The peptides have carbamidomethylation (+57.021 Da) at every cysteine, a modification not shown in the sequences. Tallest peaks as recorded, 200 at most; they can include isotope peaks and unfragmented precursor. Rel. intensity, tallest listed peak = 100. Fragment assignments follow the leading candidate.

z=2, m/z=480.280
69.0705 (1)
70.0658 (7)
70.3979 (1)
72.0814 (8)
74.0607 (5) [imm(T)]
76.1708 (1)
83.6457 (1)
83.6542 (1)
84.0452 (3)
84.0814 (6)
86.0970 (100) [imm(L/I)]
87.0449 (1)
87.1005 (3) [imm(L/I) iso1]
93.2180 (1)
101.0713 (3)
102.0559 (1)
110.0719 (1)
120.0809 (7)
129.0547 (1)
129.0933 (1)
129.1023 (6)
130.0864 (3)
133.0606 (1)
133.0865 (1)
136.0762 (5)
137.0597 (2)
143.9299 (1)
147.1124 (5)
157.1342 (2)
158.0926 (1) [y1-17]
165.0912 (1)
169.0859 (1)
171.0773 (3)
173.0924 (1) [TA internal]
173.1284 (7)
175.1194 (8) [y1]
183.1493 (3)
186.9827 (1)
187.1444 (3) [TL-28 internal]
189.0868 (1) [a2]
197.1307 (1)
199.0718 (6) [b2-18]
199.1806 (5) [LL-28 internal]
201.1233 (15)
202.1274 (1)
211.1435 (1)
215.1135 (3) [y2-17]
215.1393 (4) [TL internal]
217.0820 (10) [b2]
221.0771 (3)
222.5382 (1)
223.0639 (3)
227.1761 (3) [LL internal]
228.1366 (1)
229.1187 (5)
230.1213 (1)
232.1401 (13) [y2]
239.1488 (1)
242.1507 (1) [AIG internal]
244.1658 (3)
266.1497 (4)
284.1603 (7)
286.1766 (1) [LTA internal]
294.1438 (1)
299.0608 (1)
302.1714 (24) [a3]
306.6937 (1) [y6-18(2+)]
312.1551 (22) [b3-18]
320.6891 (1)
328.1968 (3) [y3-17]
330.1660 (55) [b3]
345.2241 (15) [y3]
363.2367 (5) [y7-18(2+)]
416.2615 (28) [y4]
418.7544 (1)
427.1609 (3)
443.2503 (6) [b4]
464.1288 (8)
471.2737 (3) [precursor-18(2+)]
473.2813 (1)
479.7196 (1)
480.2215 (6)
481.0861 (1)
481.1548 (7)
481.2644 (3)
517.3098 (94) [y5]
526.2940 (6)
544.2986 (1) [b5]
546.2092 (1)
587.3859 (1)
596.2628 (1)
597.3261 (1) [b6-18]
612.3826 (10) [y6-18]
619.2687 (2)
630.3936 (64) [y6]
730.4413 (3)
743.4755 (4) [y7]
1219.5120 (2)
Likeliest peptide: (fo)-STLLTAIGR - 80%
Measured neutral mass: 958.545 Da

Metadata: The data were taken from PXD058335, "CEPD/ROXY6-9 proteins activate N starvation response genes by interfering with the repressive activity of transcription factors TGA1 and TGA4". The sample was obtained from Arabidopsis thaliana. The sample: strain: Col-0; material: root; treatment: biotin 150 µM, 1 h; extract: streptavidin pull-down of biotinylated proteins. Proteolytic enzyme: trypsin. These spectra were measured on Q Exactive HF. These are deconvoluted peaks, so an ion of higher charge, the precursor included, can appear at its 1+ m/z.